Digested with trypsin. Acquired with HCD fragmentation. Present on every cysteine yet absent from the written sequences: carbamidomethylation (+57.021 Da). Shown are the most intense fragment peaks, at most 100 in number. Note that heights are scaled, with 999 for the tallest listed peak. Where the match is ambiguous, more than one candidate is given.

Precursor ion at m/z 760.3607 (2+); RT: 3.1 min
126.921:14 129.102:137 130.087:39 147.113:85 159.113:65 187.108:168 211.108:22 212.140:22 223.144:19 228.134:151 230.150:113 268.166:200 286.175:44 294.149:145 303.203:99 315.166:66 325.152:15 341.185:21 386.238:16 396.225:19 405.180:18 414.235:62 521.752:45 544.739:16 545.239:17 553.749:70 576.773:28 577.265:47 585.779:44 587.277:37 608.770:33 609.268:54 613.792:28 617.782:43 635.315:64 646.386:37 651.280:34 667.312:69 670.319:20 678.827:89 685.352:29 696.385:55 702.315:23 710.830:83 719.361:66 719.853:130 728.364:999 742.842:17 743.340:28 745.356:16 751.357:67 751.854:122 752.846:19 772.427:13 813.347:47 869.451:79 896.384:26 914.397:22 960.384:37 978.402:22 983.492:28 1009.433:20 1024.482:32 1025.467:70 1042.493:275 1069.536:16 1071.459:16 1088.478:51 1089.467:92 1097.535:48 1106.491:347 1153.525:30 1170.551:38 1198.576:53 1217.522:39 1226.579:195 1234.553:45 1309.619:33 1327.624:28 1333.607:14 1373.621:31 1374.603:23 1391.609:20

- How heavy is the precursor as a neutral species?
  Take the m/z, subtract 1.00728, multiply what remains by 2, and you get 1518.707 Da.

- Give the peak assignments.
  precursor-CH4SO(2+): 728.364
y9: 1106.491
y9-CH4SO: 1042.493
b3-H2O: 268.166
b11: 1226.579
b2: 187.108
int(VQ): 228.134
y2: 294.149
y1-H2O: 129.102
precursor-NH3(2+): 751.854
y2-CH4SO: 230.150
y9-NH3: 1089.467
y12-CH4SO(2+): 678.827
y1: 147.113
y12(2+): 710.830
b8: 869.451
y9(2+): 553.749
y11(2+): 667.312
precursor-H2O(2+): 751.357
int(SVQ): 315.166
a2: 159.113
y11-CH4SO(2+): 635.315
b4: 414.235
y10-NH3(2+): 609.268
a11: 1198.576
y9-H2O: 1088.478
b10: 1097.535
y10: 1234.553
y9-CH4SO(2+): 521.752
b3: 286.175
y10-CH4SO(2+): 585.779
y10(2+): 617.782
y1-NH3: 130.087
y10-NH3: 1217.522
y10-CH4SO: 1170.551
y5-CH4SO: 587.277
y5: 651.280
y10-H2O(2+): 608.770
b12-CH4SO: 1309.619
b12: 1373.621
b9: 983.492
b11(2+): 613.792
y12-NH3(2+): 702.315
y8: 1009.433
b4-H2O: 396.225
y3-H2O: 405.180
y9-NH3(2+): 545.239
a4: 386.238
y9-H2O(2+): 544.739
a10: 1069.536
y11: 1333.607

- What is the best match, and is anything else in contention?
  1. VSVQPSRDNNEM(+15.99)K | high

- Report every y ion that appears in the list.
  y1, y2, y5, y8, y9, y10, y11 and y12.

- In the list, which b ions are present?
  b2, b3, b4, b8, b9, b10, b11 and b12.

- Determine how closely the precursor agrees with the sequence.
  m/z (calc) = 760.3621; error = -1.8 ppm.

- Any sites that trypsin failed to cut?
  Missed cleavage count: 1; located after R7.